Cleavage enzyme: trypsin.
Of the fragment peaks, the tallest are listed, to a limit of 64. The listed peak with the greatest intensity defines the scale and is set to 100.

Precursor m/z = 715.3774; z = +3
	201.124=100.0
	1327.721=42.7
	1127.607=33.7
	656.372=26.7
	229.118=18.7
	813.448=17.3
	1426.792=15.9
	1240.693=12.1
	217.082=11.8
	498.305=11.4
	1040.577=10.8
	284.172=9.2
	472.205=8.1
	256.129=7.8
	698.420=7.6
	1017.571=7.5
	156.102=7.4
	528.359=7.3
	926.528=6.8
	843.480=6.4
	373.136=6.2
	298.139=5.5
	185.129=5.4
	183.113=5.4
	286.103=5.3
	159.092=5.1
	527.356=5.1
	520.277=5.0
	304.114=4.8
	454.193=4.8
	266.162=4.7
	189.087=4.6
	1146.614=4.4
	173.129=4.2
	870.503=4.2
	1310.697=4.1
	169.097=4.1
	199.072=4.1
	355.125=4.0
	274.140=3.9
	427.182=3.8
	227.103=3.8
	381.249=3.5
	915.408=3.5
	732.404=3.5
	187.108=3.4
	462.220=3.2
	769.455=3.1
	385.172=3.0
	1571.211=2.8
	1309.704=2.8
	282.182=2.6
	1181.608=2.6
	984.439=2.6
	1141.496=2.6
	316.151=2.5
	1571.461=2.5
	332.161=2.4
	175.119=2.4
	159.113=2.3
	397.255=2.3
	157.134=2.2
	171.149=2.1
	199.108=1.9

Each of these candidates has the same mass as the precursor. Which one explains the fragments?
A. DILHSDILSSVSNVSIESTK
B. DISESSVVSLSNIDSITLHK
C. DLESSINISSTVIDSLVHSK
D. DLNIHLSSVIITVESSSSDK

DISESSVVSLSNIDSITLHK, candidate B. Matched b and y ion counts: 2 for A, 13 for B, 1 for C and 1 for D.

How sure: secure, 99%
Annotated peaks: 284.172 = y2 | 397.255 = y3 | 498.305 = y4 | 698.420 = y6 | 813.448 = y7 | 926.528 = y8 | 1040.577 = y9 | 1127.607 = y10 | 1240.693 = y11 | 1327.721 = y12 | 1426.792 = y13 | 229.118 = b2 | 316.151 = b3 | 266.162 = y2-H2O | 1309.704 = y12-H2O | 1310.697 = y12-NH3 | 298.139 = b3-H2O | 427.182 = b4-H2O | 201.124 = a2 | 159.113 = int(SV-CO) | 169.097 = int(SV-H2O) | 187.108 = int(SV) | 189.087 = int(SE-CO) | 199.072 = int(SE-H2O) | 217.082 = int(SE) | 256.129 = int(SSV-H2O) | 274.140 = int(SSV) | 286.103 = int(SES-H2O) | 304.114 = int(SES)
Apparently also in the isolation window: ALVEFTLPPSSLR, 2+, precursor 715.41. Ions: 175.119 = y1 | 185.129 = b2 | 656.372 = y6 | 769.455 = y7 | 870.503 = y8 | 1017.571 = y9 | 1146.614 = y10